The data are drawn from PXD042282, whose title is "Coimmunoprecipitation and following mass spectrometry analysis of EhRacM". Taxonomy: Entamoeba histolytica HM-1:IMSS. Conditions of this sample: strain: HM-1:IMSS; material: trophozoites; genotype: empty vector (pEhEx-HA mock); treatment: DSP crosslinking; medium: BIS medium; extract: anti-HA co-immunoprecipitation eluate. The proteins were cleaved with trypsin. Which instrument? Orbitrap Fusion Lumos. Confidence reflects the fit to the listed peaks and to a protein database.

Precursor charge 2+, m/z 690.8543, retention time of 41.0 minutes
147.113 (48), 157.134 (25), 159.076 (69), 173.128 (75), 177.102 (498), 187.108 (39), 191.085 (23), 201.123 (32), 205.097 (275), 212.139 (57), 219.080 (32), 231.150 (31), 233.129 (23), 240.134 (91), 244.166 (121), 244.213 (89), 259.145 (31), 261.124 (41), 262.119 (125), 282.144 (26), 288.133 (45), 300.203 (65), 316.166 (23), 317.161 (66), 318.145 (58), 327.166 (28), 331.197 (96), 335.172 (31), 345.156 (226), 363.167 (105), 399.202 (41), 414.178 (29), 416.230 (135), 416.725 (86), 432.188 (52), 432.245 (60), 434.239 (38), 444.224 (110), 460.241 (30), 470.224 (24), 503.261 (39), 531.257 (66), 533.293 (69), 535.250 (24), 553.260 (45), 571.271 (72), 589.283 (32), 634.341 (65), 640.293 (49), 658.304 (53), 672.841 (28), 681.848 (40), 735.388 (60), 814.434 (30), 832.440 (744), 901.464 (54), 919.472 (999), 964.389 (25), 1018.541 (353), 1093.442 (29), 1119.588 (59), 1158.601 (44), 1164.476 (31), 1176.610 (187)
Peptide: GFGTVSPTTTTSPK (99%)
Backbone bonds with an ion: 12 of 13 | Species: Entamoeba histolytica | Precursor neutral mass: 1379.694 Da
Ion assignments:
- y1 +K, 147.113
- y2 +P, 244.166
- y3 +S, 331.197
- y4 +T, 432.245
- y5 +T, 533.293
- y6 +T, 634.341
- y7 +T, 735.388
- y8 +P, 832.440
- y8^2+, 416.725
- y9 +S, 919.472
- y9^2+, 460.241
- y10 +V, 1018.541
- y11 +T, 1119.588
- y12 +G, 1176.610
- b2 +GF, 205.097
- b3 +G, 262.119
- b4 +T, 363.167
- y8-H2O, 814.434
- y9-H2O, 901.464
- y12-H2O, 1158.601
- b4-H2O, 345.156
- b5-H2O, 444.224
- b6-H2O, 531.257
- a2, 177.102
- a4, 335.172
- p-H2O^2+, 681.848
- int(GT), 159.076
- int(TV-CO), 173.128
- int(VS), 187.108
- int(TV), 201.123
- int(PTTTTS), 589.283